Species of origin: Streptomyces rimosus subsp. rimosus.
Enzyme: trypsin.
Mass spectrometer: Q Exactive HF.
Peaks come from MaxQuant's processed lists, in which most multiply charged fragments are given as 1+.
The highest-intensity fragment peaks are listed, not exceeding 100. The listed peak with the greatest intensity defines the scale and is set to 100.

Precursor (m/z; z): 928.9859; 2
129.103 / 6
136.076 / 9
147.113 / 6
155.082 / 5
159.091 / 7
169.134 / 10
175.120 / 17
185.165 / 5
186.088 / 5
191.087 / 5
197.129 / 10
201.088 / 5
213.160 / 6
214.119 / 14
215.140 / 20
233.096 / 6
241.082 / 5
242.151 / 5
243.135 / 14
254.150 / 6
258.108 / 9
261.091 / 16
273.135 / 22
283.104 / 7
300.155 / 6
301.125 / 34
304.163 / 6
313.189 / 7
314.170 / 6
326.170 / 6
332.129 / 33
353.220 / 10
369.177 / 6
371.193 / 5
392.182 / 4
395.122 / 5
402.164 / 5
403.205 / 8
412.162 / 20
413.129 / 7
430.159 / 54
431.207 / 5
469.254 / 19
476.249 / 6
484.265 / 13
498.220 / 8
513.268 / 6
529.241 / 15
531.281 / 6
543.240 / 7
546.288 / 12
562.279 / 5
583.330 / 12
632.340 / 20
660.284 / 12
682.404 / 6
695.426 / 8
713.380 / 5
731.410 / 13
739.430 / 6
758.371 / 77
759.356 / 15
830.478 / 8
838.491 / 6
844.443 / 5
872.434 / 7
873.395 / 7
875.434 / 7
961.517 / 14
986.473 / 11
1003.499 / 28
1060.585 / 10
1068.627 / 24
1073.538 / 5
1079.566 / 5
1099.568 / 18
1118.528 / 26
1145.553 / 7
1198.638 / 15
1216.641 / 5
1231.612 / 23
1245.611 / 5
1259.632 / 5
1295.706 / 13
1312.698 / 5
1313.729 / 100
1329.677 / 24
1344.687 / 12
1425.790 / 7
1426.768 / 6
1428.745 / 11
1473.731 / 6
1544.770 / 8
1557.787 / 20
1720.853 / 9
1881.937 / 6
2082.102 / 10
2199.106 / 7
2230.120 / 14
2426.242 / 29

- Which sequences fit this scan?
  AAAVAELLDGAAEISYHR
Estimated probability: 0.90

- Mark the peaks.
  {"175.120": "y1", "562.279": "y4", "875.434": "y7", "1003.499": "y9", "1118.528": "y10", "1231.612": "y11", "1344.687": "y12", "1473.731": "y13", "1544.770": "y14", "214.119": "b3", "313.189": "b4", "513.268": "b6", "739.430": "b8", "1295.706": "b14", "986.473": "y9-NH3", "136.076": "immonium Y"}
Another precursor seems to contribute: DGQEIPGVVMVVGVNGTGK (2+), giving y1 147.113, b4 430.159, y5 476.249, b5 543.240, y7 632.340, y8 731.410, y9 830.478, y10 961.517, y11 1060.585, y14 1313.729